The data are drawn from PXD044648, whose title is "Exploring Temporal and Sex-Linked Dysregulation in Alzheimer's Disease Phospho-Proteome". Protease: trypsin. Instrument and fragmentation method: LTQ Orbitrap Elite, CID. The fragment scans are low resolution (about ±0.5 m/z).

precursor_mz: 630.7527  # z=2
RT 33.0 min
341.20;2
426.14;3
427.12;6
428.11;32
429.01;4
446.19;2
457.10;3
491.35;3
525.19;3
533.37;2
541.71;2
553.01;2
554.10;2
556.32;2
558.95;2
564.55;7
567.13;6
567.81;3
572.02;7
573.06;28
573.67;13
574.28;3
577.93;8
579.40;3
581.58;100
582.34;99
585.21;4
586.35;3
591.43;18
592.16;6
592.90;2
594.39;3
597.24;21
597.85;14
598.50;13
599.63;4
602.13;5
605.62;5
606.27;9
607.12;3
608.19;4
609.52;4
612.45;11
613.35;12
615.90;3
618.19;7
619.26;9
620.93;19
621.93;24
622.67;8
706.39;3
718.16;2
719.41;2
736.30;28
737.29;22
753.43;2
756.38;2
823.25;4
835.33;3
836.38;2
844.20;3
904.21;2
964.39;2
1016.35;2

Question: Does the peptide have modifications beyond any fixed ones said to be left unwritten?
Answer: Yes, this peptide has phosphorylation on S1.

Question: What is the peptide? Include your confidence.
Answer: S[+79.9663]EEEQSSASVK
Chance of being right: 0.99

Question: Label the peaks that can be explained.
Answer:
mz,ion
581.58,prec-98^2
621.93,prec-18^2
585.21,b5-98
835.33,y8
491.35,y5
706.39,y7
457.10,b4-98
426.14,b3
964.39,y9
836.38,y8 isotope
1016.35,b10-98

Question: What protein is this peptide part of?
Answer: Heterogeneous nuclear ribonucleoproteins C1/C2 (Hnrnpc, Q9Z204), residues 241 to 251.